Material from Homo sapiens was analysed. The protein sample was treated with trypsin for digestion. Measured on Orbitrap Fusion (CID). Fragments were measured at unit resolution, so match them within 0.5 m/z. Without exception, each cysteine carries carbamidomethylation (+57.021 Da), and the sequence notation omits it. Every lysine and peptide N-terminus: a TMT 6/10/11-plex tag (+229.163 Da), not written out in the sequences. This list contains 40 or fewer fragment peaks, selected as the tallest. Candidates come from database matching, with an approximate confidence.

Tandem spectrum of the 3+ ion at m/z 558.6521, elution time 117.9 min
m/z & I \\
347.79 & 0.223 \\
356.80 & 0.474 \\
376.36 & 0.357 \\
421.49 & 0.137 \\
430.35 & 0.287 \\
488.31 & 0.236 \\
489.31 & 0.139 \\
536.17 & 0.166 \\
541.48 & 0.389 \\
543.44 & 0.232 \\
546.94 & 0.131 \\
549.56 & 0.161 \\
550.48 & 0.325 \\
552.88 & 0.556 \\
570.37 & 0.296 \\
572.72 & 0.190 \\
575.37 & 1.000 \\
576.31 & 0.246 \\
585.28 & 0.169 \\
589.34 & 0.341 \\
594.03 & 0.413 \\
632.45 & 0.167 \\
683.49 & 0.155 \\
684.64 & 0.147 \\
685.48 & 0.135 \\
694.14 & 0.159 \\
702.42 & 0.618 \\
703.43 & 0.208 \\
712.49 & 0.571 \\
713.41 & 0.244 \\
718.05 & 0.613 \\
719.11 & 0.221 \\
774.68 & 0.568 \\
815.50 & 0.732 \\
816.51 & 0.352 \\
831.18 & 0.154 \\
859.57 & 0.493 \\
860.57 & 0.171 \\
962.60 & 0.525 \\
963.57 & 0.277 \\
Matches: {"ETEILFHSSLLR": "high, 99%"}
Modifications: only the fixed ones
Formula: C73[13C]4H125N18[15N]O22
Bond coverage: 7 of 11
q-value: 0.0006
Protein match: Nucleolar protein 6 (NOL6, Q9H6R4)
Organism: Homo sapiens
Measured neutral mass: 1672.934 Da
Order taken from the database: E1-E3, S9-L10, L11-R12
Peaks accounted for:
  488.31 y4
  575.37 y5
  712.49 y6
  356.80 y6++
  859.57 y7
  430.35 y7++
  543.44 y9++
  589.34 b3
  702.42 b4
  815.50 b5
  962.60 b6
  550.48 b7++
  594.03 b8++
  694.14 b10++
  347.79 y6-H2O++
  541.48 b7-H2O++
  552.88 p-H2O+++
  576.31 y5 M+1
  703.43 b4 M+1
  713.41 y6 M+1
  816.51 b5 M+1
  860.57 y7 M+1
  963.57 b6 M+1